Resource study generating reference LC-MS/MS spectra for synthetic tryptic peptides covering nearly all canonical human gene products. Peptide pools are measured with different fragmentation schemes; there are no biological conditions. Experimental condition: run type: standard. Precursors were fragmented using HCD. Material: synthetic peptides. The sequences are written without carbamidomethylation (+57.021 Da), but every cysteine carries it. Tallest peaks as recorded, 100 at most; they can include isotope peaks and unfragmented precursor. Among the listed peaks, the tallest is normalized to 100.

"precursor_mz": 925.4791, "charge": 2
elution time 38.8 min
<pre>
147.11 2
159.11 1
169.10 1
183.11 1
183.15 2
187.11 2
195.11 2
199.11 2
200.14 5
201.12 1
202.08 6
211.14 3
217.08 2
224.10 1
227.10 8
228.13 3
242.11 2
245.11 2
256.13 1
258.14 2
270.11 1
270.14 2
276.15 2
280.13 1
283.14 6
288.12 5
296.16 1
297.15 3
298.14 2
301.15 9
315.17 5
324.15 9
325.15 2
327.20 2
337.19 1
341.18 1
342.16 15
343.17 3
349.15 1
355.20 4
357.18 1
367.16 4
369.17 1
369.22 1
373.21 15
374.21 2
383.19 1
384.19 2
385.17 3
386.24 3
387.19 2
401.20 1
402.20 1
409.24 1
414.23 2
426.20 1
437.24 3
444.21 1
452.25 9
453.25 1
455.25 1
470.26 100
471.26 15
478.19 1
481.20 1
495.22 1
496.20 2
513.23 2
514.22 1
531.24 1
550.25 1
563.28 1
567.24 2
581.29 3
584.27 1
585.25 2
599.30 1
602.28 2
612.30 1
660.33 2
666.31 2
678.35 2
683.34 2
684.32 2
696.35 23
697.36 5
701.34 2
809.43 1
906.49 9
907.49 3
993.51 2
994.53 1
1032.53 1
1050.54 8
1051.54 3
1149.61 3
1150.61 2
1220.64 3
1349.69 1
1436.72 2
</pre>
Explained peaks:
y1	147.11
y2	276.15
y3	373.21
y4	470.26
y5	599.30
y6	696.35
y7	809.43
y8	906.49
y9	993.51
y10	1050.54
y11	1149.61
y12	1220.64
y13	1349.69
y14	1436.72
b2	187.11
b3	301.15
b4	414.23
b7	701.34
y2-H2O	258.14
y3-H2O	355.20
y4-H2O	452.25
y5-H2O	581.29
y6-H2O	678.35
y10-H2O	1032.53
b2-H2O	169.10
b3-H2O	283.14
b6-H2O	612.30
b7-NH3	684.32
a2	159.11
a4	386.24
internal-LS-H2O	183.11
internal-PL-CO	183.15
internal-PP	195.11
internal-PE-CO	199.11
internal-NL-CO	200.14
internal-LS	201.12
internal-SN	202.08
internal-PL	211.14
internal-SE	217.08
internal-GSP-H2O	224.10
internal-PE	227.10
internal-NL	228.13
internal-GSP	242.11
internal-SEA-H2O	270.11
internal-SEA	288.12
internal-SNL-H2O	297.15
internal-SNL	315.17
internal-PEP	324.15
internal-VGSP	341.18
internal-EAVG	357.18
internal-SEAV	387.19
internal-LSEA	401.20
internal-SNLS	402.20
internal-PLPE	437.24
internal-NLSE	444.21
internal-PEPPE	550.25
y3+i	374.21
y4-H2O+i	453.25
y4+i	471.26
y6+i	697.36
y8+i	907.49
y10+i	1051.54
y11+i	1150.61
Match: VSNLSEAVGSPLPEPPEK, 99%
PTMs: none; Cleavages seen: 16 of 17; Precursor neutral mass: 1848.944 Da; Order taken from the database: V1-S2